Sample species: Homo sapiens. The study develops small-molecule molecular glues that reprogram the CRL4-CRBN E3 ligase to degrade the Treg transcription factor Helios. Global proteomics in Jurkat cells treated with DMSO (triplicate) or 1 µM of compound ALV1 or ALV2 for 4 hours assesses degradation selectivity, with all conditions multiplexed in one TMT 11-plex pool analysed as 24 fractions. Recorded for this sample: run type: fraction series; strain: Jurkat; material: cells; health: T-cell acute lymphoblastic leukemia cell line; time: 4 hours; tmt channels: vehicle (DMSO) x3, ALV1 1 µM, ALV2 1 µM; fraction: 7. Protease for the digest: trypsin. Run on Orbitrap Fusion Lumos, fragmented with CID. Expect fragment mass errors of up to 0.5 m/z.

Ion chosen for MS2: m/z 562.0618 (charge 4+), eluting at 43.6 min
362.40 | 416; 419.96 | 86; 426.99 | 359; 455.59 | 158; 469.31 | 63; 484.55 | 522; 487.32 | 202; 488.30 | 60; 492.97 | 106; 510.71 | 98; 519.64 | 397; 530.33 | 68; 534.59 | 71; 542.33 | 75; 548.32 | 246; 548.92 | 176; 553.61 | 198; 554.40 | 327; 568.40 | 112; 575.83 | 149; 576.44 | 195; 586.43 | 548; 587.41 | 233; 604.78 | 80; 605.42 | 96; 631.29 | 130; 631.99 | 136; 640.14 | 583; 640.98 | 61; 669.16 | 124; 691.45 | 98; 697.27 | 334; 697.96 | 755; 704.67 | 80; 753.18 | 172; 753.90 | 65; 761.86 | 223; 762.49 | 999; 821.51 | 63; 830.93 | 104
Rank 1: (+229.16)-AVSVHEDQLQAPAERPLR
Match confidence: 99%
Modifications: a TMT 6/10/11-plex tag on the N-terminus
Formula: C94[13C]4H162N29[15N]O30
Precursor mass error: +0.1 ppm
Share of listed intensity explained: 58%
Cleavages seen: 9 of 17
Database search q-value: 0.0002
Source protein: Capping protein, Arp2/3 and myosin-I linker protein 2 (CARMIL2, Q6F5E8)
Protein's organism: Homo sapiens
Fragment ions:
419.96 y7++
519.64 y9++
575.83 y10++
640.14 y11++
697.27 y12++
761.86 y13++
830.93 y14++
554.40 y14+++
487.32 b3+
586.43 b4+
362.40 b5++
484.55 b7++
604.78 b9++
669.16 b10++
704.67 b11++
469.31 b3-H2O+
568.40 b4-H2O+
426.99 b6++ or y11+++
753.18 b12++ or y13-H2O++
488.30 b3+ isotope
587.41 b4+ isotope